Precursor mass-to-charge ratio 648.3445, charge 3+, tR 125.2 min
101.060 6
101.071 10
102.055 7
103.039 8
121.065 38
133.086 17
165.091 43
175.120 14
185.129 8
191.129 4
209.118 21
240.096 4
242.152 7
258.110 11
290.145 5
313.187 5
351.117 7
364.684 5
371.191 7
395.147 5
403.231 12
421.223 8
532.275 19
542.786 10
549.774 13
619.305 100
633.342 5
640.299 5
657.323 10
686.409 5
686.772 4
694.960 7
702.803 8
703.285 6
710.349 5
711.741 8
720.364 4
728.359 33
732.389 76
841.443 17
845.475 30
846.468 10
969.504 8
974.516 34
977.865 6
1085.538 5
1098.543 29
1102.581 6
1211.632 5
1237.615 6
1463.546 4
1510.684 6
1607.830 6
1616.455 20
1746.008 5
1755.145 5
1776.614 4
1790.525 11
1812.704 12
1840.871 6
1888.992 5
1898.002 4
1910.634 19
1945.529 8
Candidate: LAQQ(+0.98)SQALQELISELDR [55%]; else LAQQSQ(+0.98)ALQELISELDR [40%]
Same sequence; the site is what is uncertain.
Identified fragments (first sequence): 175.120 y1 | 290.145 y2 | 403.231 y3 | 532.275 y4 | 619.305 y5 | 732.389 y6 | 845.475 y7 | 974.516 y8 | 1102.581 y9 | 185.129 b2 | 313.187 b3 | 657.323 b6 | 728.359 b7 | 841.443 b8 | 969.504 b9 | 1098.543 b10 | 1211.632 b11 | 542.786 y9-H2O 2+ | 640.299 b6-NH3 | 710.349 b7-H2O | 242.152 int. LQ | 258.110 int. QQ(+0.98) | 371.191 int. LQE | 101.071 Q immonium | 102.055 E immonium

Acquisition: The sample derives from Homo sapiens. Recorded for this sample: strain: Kit225; material: T-cells; silac mix: unstimulated (light), IL-2 5 min (medium), IL-15 5 min (heavy); method: triple SILAC, Q Exactive; extract: phosphotyrosine immunoprecipitation, TiO2 phosphopeptide enrichment. The peptides come from proteins digested with trypsin. Peptides were fragmented with HCD.